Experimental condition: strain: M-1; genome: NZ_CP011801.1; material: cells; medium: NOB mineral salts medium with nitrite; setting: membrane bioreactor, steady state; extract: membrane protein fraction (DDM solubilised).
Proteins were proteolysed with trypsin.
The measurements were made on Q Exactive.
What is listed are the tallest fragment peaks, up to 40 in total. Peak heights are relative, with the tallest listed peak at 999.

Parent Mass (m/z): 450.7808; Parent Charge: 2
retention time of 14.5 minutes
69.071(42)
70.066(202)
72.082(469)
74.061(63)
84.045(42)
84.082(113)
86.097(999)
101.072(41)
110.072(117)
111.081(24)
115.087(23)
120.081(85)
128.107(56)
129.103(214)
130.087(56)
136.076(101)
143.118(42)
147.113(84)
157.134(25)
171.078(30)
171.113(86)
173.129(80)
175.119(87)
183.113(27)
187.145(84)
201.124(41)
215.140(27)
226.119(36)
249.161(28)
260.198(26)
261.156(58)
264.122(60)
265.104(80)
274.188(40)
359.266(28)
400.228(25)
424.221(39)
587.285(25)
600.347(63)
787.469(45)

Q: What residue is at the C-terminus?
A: Lysine (K).

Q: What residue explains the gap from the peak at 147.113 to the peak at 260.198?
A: Taking the difference yields 113.085, in agreement with leucine or isoleucine (L/I), residue mass 113.084.

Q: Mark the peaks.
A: 147.113 y1 +K, 260.198 y2 +L, 359.266 y3 +V, 787.469 y8, 171.113 b2 +IG, 129.103 y1-H2O, 130.087 y1-NH3, 143.118 a2, 72.082 imm(V), 84.082 imm(K-NH3), 86.097 imm(L/I)

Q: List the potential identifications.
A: IGANSVVLK
Estimated probability: 99%
Close rivals: none close

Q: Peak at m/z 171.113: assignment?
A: m/z 171.113, ion b2, the first 2 residues (IG), charge 1+.